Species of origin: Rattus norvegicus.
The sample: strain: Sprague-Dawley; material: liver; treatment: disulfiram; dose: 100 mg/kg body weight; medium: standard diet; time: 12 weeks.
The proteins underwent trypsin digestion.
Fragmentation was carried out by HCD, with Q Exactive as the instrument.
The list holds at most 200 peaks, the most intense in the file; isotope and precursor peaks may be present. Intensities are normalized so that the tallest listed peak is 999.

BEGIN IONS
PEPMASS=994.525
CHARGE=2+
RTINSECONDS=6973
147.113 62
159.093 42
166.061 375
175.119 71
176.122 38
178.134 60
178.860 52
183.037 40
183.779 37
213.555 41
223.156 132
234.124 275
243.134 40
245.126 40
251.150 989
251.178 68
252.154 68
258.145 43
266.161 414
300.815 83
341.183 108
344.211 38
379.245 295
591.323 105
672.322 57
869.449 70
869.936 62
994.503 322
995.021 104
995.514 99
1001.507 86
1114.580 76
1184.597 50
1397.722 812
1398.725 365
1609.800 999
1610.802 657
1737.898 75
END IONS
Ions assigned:
- y1 +R, 175.119
- y8, 1001.507
- y9 +L, 1114.580
- y11 +PW, 1397.722
- y13 +PD, 1609.800
- y14 +K, 1737.898
- y14++, 869.449
- b2 +IH, 251.150
- b3 +K, 379.245
- b5 +PD, 591.323
- a2, 223.156
- internal-HK, 266.161
- internal-KPD, 341.183
- immonium W, 159.093
- b2 13C, 252.154
- y11 13C, 1398.725
- y13 13C, 1610.802
Peptide candidates:
#1 IHKPDPWLSTFLSQYR: 0.90
Elemental formula: C94H138N24O24
Theoretical neutral mass: 1987.0316 Da
Share of listed intensity explained: 73%
Cleavages seen: 6 of 15
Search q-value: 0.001
From protein: Peroxisomal bifunctional enzyme (Ehhadh, P07896)
Protein positions: 588-603
Organism: Rattus norvegicus
Measured neutral mass: 1987.035 Da
Stretches of unproven order: I1-H2, P4-D5, P6-W7, S9-Y15